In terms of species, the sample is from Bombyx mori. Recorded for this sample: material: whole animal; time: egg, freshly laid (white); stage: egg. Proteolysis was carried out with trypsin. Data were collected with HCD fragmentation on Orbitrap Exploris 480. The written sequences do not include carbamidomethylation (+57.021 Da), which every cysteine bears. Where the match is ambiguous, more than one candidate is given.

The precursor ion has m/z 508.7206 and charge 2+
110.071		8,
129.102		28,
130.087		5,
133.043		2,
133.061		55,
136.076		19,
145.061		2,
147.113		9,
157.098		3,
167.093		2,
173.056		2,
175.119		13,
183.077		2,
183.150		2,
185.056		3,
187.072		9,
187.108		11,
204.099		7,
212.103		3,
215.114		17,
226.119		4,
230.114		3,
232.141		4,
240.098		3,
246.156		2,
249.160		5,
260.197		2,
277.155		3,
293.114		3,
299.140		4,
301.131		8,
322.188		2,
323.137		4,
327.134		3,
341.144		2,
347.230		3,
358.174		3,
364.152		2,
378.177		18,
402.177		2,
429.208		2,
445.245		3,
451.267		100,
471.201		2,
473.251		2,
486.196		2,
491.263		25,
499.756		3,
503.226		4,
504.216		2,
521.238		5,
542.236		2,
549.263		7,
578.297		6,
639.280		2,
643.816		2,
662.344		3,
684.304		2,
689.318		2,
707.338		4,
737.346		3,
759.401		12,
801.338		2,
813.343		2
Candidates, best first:
1. DNKYYEAN, 98%
PTMs: none
Molecular formula: C44H61N11O17
Error: +1.9 ppm
Share of listed intensity explained: 24%
Termini: one end was not made by the enzyme
Order taken from the database: D1-K3
Ion assignments:
y1 133.061
immonium Y 136.076
y2-17 187.072
y2 204.099
b3-17 341.144
b3 358.174
YEA internal 364.152
b4-18 503.226
b4-17 504.216
b4 521.238
b5 684.304
b6 813.343